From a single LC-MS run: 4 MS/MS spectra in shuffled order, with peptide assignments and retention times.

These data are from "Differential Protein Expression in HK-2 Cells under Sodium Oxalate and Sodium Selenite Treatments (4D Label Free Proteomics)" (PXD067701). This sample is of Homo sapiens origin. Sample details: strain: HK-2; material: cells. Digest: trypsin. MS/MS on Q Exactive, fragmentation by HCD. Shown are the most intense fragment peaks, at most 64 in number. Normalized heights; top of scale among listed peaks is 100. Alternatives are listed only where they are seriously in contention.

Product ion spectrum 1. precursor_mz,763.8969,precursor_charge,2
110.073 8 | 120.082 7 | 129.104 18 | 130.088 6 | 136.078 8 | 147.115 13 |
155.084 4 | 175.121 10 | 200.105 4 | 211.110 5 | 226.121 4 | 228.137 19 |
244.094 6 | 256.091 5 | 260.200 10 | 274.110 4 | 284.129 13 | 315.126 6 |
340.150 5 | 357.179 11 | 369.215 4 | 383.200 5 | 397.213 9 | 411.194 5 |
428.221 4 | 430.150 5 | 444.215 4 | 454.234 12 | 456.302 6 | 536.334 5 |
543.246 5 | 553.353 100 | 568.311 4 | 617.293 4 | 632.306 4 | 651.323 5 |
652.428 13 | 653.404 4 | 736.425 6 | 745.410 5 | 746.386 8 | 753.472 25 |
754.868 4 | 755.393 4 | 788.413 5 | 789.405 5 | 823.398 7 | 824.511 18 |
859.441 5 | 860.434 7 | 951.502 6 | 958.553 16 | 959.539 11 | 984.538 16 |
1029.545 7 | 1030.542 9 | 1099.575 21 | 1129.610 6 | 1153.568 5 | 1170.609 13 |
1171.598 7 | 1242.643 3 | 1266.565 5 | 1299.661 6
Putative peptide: LNEADC[Carbamidomethyl]ATVPPAIR
Estimated confidence: 99%
Peak labels: 175.121 y1, 211.110 b2-NH3, 228.137 b2, 340.150 b3-NH3, 357.179 b3, 369.215 int. ATVP, 411.194 b4-NH3, 428.221 b4, 456.302 y4, 536.334 y5-NH3, 543.246 b5, 553.353 y5, 652.428 y6, 753.472 y7, 755.393 p-NH3 2+, 824.511 y8, 984.538 y9, 1099.575 y10, 1153.568 y11-NH3, 1170.609 y11, 1299.661 y12
Recorded at 29.3 min

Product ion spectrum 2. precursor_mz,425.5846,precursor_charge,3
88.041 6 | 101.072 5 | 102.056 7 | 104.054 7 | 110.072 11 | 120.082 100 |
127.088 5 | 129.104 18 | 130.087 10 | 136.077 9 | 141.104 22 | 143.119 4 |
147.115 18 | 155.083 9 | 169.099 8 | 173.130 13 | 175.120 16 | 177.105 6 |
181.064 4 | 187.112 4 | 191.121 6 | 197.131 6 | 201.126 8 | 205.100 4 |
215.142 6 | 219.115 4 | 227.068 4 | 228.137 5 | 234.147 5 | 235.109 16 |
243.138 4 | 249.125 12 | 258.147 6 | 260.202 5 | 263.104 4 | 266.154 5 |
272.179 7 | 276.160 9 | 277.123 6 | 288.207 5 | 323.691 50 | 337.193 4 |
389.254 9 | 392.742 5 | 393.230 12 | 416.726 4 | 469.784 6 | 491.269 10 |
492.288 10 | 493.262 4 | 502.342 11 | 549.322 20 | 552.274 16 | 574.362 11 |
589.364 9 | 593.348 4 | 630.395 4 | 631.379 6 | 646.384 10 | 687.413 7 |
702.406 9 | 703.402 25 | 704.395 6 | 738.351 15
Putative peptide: APPAPGPGQLTLR
Estimated confidence: 99%
Peak labels: 101.072 Q immonium, 141.104 a2, 169.099 b2, 175.120 y1, 266.154 b3, 288.207 y2, 337.193 b4, 389.254 y3, 392.742 y7 2+, 469.784 y9 2+, 491.269 b6, 502.342 y4, 593.348 y12-H2O 2+, 630.395 y5, 687.413 y6
Recorded at 33.3 min

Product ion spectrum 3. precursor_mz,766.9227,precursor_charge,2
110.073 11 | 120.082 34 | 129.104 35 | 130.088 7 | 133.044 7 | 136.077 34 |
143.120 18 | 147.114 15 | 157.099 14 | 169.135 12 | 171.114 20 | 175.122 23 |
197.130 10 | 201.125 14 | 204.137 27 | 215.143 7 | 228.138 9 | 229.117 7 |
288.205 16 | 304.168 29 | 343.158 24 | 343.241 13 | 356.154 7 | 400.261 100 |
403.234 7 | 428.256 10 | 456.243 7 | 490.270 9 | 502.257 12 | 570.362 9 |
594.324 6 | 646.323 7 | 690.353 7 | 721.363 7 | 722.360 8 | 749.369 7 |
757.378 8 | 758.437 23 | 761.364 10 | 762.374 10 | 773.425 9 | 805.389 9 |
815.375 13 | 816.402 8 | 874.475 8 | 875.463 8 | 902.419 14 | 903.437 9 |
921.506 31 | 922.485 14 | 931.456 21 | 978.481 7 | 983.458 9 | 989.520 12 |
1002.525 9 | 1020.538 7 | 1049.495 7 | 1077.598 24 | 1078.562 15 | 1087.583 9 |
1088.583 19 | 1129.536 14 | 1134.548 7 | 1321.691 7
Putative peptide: GLGDLGVYGMGIPVGK
Estimated confidence: 99%
Peak labels: 129.104 y1-H2O, 130.088 y1-NH3, 136.077 Y immonium, 143.120 a2, 147.114 y1, 171.114 b2, 204.137 y2, 228.138 b3, 343.158 b4, 400.261 y4, 428.256 a5, 456.243 b5, 570.362 y6, 594.324 b7-H2O, 757.378 b8-H2O, 758.437 y8, 921.506 y9, 1020.538 y10, 1077.598 y11
Recorded at 101.8 min

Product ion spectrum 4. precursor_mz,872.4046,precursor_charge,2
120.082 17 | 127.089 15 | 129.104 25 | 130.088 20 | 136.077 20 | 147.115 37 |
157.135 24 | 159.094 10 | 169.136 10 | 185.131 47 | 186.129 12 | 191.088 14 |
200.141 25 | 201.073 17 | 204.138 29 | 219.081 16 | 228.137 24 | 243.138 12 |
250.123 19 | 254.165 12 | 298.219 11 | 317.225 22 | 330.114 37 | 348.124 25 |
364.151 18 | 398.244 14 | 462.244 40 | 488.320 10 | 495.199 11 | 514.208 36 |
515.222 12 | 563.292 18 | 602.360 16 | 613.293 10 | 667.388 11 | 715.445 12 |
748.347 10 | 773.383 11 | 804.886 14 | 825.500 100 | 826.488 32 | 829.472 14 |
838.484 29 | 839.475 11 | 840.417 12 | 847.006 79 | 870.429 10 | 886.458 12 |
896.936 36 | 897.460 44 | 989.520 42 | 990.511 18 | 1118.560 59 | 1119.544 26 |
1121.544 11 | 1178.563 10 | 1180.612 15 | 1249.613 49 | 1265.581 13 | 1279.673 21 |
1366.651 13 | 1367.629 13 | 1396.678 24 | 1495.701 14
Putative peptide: MSEFMEC[Carbamidomethyl]NLNELVK
Estimated confidence: 99%
Peak labels: 120.082 F immonium, 129.104 y1-H2O, 130.088 y1-NH3, 147.115 y1, 191.088 a2, 201.073 b2-H2O, 219.081 b2, 330.114 b3-H2O, 348.124 b3, 488.320 y4, 495.199 b4, 602.360 y5, 715.445 y6, 829.472 y7, 989.520 y8, 1118.560 y9, 1249.613 y10, 1396.678 y11
Recorded at 80.2 min